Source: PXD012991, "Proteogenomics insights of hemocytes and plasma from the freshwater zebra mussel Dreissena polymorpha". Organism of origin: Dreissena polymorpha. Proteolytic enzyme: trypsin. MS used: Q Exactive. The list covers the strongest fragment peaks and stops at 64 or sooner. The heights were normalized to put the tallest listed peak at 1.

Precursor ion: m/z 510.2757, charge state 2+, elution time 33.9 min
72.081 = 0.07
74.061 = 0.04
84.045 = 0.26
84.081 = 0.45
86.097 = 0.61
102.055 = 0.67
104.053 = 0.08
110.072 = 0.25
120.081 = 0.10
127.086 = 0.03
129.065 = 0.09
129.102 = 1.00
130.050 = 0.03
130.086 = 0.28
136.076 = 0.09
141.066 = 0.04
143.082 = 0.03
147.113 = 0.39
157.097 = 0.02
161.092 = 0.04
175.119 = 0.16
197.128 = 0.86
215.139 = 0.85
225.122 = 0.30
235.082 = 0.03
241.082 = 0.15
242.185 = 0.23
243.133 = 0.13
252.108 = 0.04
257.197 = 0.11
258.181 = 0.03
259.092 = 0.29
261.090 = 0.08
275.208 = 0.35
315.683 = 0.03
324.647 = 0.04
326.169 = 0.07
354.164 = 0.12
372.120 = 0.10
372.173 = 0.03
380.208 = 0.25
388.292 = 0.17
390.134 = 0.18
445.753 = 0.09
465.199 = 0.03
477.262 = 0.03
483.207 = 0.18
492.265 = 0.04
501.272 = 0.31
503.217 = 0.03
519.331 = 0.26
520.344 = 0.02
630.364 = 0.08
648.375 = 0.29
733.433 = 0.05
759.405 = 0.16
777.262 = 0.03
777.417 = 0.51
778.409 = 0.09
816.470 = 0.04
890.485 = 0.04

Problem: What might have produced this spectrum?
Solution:
1. ELEEMLKK (0.99)

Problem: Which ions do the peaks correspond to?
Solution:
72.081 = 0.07 unknown
74.061 = 0.04 unknown
84.045 = 0.26 immonium E-H2O
84.081 = 0.45 immonium K-NH3
86.097 = 0.61 immonium L/I
102.055 = 0.67 a1
104.053 = 0.08 immonium M
110.072 = 0.25 unknown
120.081 = 0.10 unknown
127.086 = 0.03 unknown
129.065 = 0.09 unknown
129.102 = 1.00 y1-H2O
130.050 = 0.03 unknown
130.086 = 0.28 y1-NH3
136.076 = 0.09 unknown
141.066 = 0.04 unknown
143.082 = 0.03 unknown
147.113 = 0.39 y1
157.097 = 0.02 unknown
161.092 = 0.04 unknown
175.119 = 0.16 unknown
197.128 = 0.86 unknown
215.139 = 0.85 a2
225.122 = 0.30 b2-H2O
235.082 = 0.03 unknown
241.082 = 0.15 EE-H2O internal
242.185 = 0.23 LK internal
243.133 = 0.13 b2
252.108 = 0.04 unknown
257.197 = 0.11 y2-H2O
258.181 = 0.03 y2-NH3
259.092 = 0.29 EE internal
261.090 = 0.08 EM internal
275.208 = 0.35 y2
315.683 = 0.03 y5-H2O^2
324.647 = 0.04 unknown
326.169 = 0.07 unknown
354.164 = 0.12 b3-H2O
372.120 = 0.10 EEM-H2O internal
372.173 = 0.03 b3
380.208 = 0.25 y6-H2O^2
388.292 = 0.17 y3
390.134 = 0.18 EEM internal
445.753 = 0.09 y7^2
465.199 = 0.03 unknown
477.262 = 0.03 unknown
483.207 = 0.18 b4-H2O
492.265 = 0.04 unknown
501.272 = 0.31 precursor-H2O^2
503.217 = 0.03 LEEM internal
519.331 = 0.26 y4
520.344 = 0.02 unknown
630.364 = 0.08 y5-H2O
648.375 = 0.29 y5
733.433 = 0.05 unknown
759.405 = 0.16 y6-H2O
777.262 = 0.03 unknown
777.417 = 0.51 y6
778.409 = 0.09 unknown
816.470 = 0.04 unknown
890.485 = 0.04 unknown